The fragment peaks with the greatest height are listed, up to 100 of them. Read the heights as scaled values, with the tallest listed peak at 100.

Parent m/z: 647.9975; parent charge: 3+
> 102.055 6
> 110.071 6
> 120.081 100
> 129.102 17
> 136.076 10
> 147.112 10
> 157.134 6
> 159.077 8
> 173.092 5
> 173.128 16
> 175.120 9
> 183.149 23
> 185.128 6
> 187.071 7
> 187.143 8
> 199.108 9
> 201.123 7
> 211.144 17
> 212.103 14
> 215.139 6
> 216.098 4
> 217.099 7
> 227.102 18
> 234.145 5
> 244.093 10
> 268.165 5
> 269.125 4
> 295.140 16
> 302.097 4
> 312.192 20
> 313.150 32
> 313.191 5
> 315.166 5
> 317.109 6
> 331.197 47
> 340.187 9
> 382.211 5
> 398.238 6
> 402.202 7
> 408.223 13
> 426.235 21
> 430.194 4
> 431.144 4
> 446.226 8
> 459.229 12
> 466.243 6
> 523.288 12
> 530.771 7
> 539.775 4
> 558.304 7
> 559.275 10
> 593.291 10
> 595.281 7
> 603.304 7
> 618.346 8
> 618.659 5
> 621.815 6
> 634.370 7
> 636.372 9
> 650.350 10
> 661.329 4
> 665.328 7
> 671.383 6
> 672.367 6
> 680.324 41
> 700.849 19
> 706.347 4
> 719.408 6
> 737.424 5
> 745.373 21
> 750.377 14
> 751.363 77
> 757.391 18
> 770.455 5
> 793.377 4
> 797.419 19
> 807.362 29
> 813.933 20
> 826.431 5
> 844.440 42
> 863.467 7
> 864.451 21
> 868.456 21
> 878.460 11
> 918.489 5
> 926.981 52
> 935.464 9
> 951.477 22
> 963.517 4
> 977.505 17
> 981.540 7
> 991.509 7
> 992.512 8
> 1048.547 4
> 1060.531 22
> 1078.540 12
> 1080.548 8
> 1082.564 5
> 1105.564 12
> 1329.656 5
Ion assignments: 147.112 y1, 234.145 y2, 331.197 y3, 446.226 y4, 593.291 y5, 680.324 y6, 751.363 y7, 864.451 y8, 951.477 y9, 173.092 b2, 745.373 b7, 844.440 b8, 991.509 b9, 1078.540 b10, 539.775 b10²⁺, 129.102 y1-H2O, 313.191 y3-H2O, 268.165 b3-H2O, 826.431 b8-H2O, 1060.531 b10-H2O, 530.771 b10-H2O²⁺, 963.517 a9, 157.134 internal IA-CO, 159.077 internal AS, 173.128 internal SI-CO, 185.128 internal IA, 187.143 internal TI-CO, 201.123 internal SI, 215.139 internal TI, 120.081 imm F, 992.512 b9 M+1
Candidates: {"ATIKTDDVFSIASFDPSK": "firm"}
Monoisotopic mass: 1940.9731 Da
Precursor error: -1.3 ppm
Bonds covered: 12 of 17
Likely co-fragmented peptide: DGEELFADIER [z=2] - 175.120 y1, 302.097 b3, 431.144 b4, 750.377 y6, 863.467 y7

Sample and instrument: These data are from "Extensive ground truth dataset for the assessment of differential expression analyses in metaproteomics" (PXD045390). Proteins were cut into peptides with trypsin. The peptide ions were fragmented by HCD; the mass spectrometer was Orbitrap Exploris 480.